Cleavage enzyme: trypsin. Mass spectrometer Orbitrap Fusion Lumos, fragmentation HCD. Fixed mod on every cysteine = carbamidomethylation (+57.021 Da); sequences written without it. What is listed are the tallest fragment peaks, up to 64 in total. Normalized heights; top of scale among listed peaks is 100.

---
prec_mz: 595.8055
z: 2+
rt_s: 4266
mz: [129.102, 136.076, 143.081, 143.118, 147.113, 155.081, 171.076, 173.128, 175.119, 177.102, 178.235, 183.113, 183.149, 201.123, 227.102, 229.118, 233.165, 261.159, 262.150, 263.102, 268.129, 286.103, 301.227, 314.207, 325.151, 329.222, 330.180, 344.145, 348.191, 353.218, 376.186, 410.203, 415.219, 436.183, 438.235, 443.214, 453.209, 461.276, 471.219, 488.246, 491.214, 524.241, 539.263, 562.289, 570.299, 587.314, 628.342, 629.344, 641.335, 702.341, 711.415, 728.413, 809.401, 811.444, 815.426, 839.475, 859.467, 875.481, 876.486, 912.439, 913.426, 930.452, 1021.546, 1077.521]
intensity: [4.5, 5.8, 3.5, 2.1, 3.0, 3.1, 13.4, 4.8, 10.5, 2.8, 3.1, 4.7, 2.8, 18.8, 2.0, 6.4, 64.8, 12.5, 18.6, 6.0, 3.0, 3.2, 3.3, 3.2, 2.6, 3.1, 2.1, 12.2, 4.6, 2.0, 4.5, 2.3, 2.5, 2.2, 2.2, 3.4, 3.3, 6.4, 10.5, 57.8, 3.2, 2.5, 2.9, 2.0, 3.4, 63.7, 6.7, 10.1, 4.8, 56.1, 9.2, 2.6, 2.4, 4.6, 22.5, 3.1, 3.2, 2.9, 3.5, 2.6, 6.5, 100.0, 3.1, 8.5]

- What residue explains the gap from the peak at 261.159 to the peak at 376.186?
  A difference of 115.027 is observed; it matches asparagine (N) with deamidation, residue mass 115.027.

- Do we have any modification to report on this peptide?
  Yes. To report: deamidation on N3.

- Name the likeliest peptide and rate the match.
  LFN(deam)LDVPESR (prob. 99%)

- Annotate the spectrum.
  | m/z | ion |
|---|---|
| 930.452 | y8 |
| 233.165 | a2 |
| 587.314 | y5 |
| 488.246 | y4 |
| 702.341 | y6 |
| 815.426 | y7 |
| 201.123 | internal N(deam)L-CO |
| 262.150 | y2 |
| 261.159 | b2 |
| 344.145 | internal N(deam)LD |
| 175.119 | y1 |
| 471.219 | y4-NH3 |
| 1077.521 | y9 |
| 913.426 | y8-NH3 |
| 229.118 | internal N(deam)L |
| 263.102 | internal FN(deam) |
| 348.191 | a3 |
| 376.186 | b3 |
| 443.214 | internal N(deam)LDV |
| 491.214 | internal FN(deam)LD |
| 539.263 | y9++ |
| 912.439 | b8-NH3 |
| 227.102 | internal PE |

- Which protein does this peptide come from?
  Cartilage intermediate layer protein 1 (CILP, O75339), residues 741 to 750.